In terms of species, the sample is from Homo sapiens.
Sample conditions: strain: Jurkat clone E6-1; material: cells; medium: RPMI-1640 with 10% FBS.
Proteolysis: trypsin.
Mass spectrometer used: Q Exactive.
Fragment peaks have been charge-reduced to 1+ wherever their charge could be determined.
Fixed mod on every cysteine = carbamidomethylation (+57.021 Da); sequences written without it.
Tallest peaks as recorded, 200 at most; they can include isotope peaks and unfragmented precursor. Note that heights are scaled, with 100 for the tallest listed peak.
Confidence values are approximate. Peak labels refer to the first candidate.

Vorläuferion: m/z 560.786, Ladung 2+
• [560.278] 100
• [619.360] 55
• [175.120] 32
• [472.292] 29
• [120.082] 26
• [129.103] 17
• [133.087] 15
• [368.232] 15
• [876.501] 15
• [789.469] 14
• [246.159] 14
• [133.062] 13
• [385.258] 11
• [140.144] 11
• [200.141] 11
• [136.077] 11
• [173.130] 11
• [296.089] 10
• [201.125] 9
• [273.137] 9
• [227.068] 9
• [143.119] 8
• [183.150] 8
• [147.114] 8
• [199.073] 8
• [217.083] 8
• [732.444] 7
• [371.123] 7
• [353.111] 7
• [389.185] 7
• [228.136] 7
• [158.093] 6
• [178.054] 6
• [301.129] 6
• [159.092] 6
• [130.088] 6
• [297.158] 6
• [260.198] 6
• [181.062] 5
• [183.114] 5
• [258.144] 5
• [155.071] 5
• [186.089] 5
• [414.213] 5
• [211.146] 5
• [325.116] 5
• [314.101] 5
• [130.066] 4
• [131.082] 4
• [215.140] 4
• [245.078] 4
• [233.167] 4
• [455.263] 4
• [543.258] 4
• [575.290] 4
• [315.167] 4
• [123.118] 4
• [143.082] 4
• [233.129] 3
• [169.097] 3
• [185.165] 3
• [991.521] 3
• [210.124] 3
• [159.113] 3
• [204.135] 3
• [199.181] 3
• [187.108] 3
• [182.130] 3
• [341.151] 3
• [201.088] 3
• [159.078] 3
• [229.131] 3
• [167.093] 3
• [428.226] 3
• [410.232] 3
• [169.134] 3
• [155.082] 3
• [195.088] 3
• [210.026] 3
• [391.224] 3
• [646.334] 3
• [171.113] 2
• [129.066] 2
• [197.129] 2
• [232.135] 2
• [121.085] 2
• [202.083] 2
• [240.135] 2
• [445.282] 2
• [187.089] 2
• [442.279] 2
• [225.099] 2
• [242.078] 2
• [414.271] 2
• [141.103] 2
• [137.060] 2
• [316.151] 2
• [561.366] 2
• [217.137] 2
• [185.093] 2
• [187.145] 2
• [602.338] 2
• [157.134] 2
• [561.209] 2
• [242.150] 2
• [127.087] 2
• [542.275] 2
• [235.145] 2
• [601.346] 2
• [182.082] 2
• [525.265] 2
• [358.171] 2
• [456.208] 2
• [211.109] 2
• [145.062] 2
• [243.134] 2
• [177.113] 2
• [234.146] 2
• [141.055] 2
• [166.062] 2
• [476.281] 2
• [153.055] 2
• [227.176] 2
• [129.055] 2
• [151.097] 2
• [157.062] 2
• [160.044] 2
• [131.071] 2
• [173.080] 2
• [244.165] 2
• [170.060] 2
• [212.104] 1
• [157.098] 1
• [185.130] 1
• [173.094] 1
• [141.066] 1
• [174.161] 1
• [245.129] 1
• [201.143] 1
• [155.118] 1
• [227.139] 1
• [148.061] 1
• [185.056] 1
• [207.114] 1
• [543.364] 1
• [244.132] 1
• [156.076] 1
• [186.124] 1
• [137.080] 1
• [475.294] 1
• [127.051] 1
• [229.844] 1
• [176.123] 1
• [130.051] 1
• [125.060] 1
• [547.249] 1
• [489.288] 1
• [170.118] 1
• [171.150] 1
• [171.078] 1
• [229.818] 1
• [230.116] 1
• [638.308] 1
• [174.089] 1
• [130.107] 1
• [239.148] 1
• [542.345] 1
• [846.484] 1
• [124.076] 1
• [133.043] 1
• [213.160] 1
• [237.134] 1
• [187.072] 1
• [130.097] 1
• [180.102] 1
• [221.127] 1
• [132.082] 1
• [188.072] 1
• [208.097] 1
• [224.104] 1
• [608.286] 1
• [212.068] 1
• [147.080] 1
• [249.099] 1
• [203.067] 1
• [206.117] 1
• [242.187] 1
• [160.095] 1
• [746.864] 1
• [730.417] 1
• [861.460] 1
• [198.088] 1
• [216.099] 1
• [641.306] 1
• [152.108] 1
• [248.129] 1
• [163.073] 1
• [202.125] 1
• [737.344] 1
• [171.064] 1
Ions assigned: y1 +R at 175.120, y3 +PI at 385.258, y4 +S at 472.292, y5 +F at 619.360, y6 +L at 732.444, y7 +G at 789.469, y8 +S at 876.501, y9 +D at 991.521, b2 +ED at 245.078, y1-NH3 at 158.093, y3-NH3 at 368.232, y4-NH3 at 455.263, y5-H2O at 601.346, y5-NH3 at 602.338, b2-H2O at 227.068, b3-H2O at 314.101, b4-H2O at 371.123, a2 at 217.083, internal-SGL-H2O at 240.135, internal-SGL at 258.144, F immonium at 120.082, F immonium+i at 121.085, y1+i at 176.123
Match: EDSGLFSPIR
Confidence: 0.99
Other candidates: none in contention
Mods: none
Formula: C49H77N13O17
Monoisotopic mass: 1119.5560 Da
Bonds covered: 8 of 9
Protein match: A-kinase anchor protein 11 (AKAP11, Q9UKA4)
Location: 442-451
Species: Homo sapiens
Neutral mass: 1119.557 Da